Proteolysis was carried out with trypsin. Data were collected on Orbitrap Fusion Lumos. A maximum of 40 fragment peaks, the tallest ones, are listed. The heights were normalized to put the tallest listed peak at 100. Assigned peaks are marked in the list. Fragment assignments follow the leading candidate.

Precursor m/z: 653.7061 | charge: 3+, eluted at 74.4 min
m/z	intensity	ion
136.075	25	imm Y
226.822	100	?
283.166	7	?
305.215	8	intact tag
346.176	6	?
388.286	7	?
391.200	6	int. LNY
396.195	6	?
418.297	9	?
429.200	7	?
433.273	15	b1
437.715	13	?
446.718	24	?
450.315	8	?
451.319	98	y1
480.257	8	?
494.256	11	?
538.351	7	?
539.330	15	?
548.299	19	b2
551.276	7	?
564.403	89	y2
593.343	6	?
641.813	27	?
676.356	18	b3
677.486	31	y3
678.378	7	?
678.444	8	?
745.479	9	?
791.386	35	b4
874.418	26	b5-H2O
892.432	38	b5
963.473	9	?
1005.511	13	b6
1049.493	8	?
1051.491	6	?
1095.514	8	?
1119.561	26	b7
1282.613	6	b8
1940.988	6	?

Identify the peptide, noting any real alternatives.
1. [+304.2071]-QDQDTLNYLIK[+304.2071] - 99%

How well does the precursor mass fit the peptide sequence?
Calculated m/z: 653.7063; error: -0.3 ppm.

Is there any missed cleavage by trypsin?
None were missed.

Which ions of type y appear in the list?
y1, y2 and y3.

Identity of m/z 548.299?
The peak at m/z 548.299 is assigned to b2, which represents the first 2 residues (QD), charge 1+.